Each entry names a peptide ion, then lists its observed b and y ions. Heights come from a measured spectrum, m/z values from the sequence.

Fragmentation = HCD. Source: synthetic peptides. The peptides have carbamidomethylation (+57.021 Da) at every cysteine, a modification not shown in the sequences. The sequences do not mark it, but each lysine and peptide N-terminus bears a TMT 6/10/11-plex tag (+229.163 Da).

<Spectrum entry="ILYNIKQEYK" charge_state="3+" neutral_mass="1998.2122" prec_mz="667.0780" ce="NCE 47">
<mz>343.254 376.276 456.338 539.339 577.353 602.397 619.402 633.895 666.426 668.382 690.916 733.445 772.448 796.440 828.990 846.529 1153.698</mz>
<relInt>100 37 60 29 2 5 32 2 2 17 2 42 3 17 3 9 2</relInt>
<ann>"b1" "y1" "b2" "y2" "y5²⁺" "b6²⁺" "b3" "y6²⁺" "b7²⁺" "y3" "y7²⁺" "b4" "y8²⁺" "y4" "y9²⁺" "b5" "y5"</ann>
</Spectrum>

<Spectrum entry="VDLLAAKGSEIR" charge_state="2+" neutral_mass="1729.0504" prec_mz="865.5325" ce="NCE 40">
<mz>175.119 288.203 329.239 417.246 444.266 459.782 495.301 504.278 530.819 557.350 561.299 585.387 587.361 613.897 643.903 657.413 670.434 701.417 721.935 741.471 778.477 812.508 918.557 989.594 1060.631 1169.766 1173.715 1286.799 1401.826</mz>
<relInt>31 47 25 3 100 1 2 3 2 32 8 4 2 3 16 3 24 3 12 17 3 9 4 7 13 2 8 22 10</relInt>
<ann>"y1" "y2" "b1" "y3" "b2" "y6²⁺" "y7²⁺" "y4" "y8²⁺" "b3" "y5" "b7²⁺" "y9²⁺" "b8²⁺" "y10²⁺" "b9²⁺" "b4" "y11²⁺" "b10²⁺" "b5" "b11²⁺" "b6" "y6" "y7" "y8" "b7" "y9" "y10" "y11"</ann>
</Spectrum>

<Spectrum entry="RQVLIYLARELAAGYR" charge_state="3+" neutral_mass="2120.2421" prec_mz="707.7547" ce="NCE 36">
<mz>175.119 363.745 386.271 395.204 420.287 466.241 501.819 537.278 558.361 593.879 650.362 671.930 726.482 779.405 804.467 828.512 864.030 868.496 892.541 974.073</mz>
<relInt>100 18 27 9 27 18 45 18 27 18 36 18 9 27 9 9 9 36 27 36</relInt>
<ann>"y1" "b4²⁺" "b1" "y3" "b5²⁺" "y4" "b6²⁺" "y5" "b7²⁺" "b8²⁺" "y6" "b9²⁺" "b4" "y7" "y14²⁺" "b12²⁺" "b13²⁺" "y15²⁺" "b14²⁺" "b15²⁺"</ann>
</Spectrum>

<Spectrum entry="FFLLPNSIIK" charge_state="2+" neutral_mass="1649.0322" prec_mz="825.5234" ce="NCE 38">
<mz>376.276 377.239 450.789 489.360 524.307 602.444 637.391 689.476 750.475 803.519 900.572 961.571 1013.656 1048.603 1126.740 1161.687 1273.808</mz>
<relInt>53 49 2 37 75 9 100 12 65 8 97 3 15 6 6 4 6</relInt>
<ann>"y1" "b1" "y6²⁺" "y2" "b2" "y3" "b3" "y4" "b4" "y5" "y6" "b6" "y7" "b7" "y8" "b8" "y9"</ann>
</Spectrum>

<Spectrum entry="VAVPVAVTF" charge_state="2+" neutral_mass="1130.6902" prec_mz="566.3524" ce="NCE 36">
<mz>166.086 267.134 329.239 400.276 499.344 596.397 695.465 766.502 865.571</mz>
<relInt>16 23 7 24 100 5 50 71 8</relInt>
<ann>"y1" "y2" "b1" "b2" "b3" "b4" "b5" "b6" "b7"</ann>
</Spectrum>

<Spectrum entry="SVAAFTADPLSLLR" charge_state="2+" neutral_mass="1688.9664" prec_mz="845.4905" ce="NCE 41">
<mz>175.119 288.203 317.202 401.287 416.271 487.308 488.319 558.345 601.403 698.456 705.413 806.461 813.483 877.498 884.520 985.568 992.525 1132.636 1203.673 1274.710 1373.779</mz>
<relInt>26 3 26 2 19 27 5 23 1 100 12 6 1 3 1 2 22 2 2 3 1</relInt>
<ann>"y1" "y2" "b1" "y3" "b2" "b3" "y4" "b4" "y5" "y6" "b5" "b6" "y7" "b7" "y8" "y9" "b8" "y10" "y11" "y12" "y13"</ann>
</Spectrum>

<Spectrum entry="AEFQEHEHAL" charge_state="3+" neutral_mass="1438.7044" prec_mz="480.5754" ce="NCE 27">
<mz>132.102 203.139 301.207 303.653 340.198 368.175 430.250 432.204 469.241 486.243 505.738 550.764 577.318 606.299 619.294 654.812 705.377 735.342 834.419 971.478 1100.521</mz>
<relInt>18 29 2 10 8 2 34 2 11 13 5 29 20 18 100 29 8 9 7 2 5</relInt>
<ann>"y1" "y2" "b1" "y5²⁺" "y3" "y6²⁺" "b2" "y7²⁺" "y4" "b6²⁺" "y8²⁺" "b7²⁺" "b3" "y5" "b8²⁺" "b9²⁺" "b4" "y6" "b5" "b6" "b7"</ann>
</Spectrum>

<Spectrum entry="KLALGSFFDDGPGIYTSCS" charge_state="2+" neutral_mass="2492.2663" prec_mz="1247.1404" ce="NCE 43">
<mz>106.050 266.081 353.113 454.160 587.428 700.512 719.429 771.549 776.942 805.453 853.980 882.490 884.382 884.633 941.655 1028.687 1175.755 1322.824 1437.851 1552.878 1609.899</mz>
<relInt>1 32 6 2 100 50 47 60 52 39 5 6 1 26 21 21 10 4 7 6 4</relInt>
<ann>"y1" "y2" "y3" "y4" "b1" "b2" "b9²⁺" "b3" "b10²⁺" "b11²⁺" "b12²⁺" "b13²⁺" "y8" "b4" "b5" "b6" "b7" "b8" "b9" "b10" "b11"</ann>
</Spectrum>

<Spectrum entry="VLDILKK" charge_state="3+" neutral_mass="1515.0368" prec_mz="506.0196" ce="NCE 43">
<mz>329.239 367.270 376.276 423.812 442.323 480.355 537.868 557.350 570.891 594.410 670.434 733.534 783.518 846.618 959.702 1074.729 1187.813</mz>
<relInt>59 9 53 15 20 85 24 100 13 44 24 10 14 6 3 4 3</relInt>
<ann>"b1" "y2²⁺" "y1" "y3²⁺" "b2" "y4²⁺" "y5²⁺" "b3" "b6²⁺" "y6²⁺" "b4" "y2" "b5" "y3" "y4" "y5" "y6"</ann>
</Spectrum>

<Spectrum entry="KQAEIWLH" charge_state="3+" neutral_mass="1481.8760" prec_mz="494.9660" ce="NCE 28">
<mz>156.077 269.161 294.218 358.247 393.766 455.240 458.287 514.829 607.869 664.411 1028.651</mz>
<relInt>100 10 2 1 1 1 21 55 60 39 2</relInt>
<ann>"y1" "y2" "b1²⁺" "b2²⁺" "b3²⁺" "y3" "b4²⁺" "b5²⁺" "b6²⁺" "b7²⁺" "b5"</ann>
</Spectrum>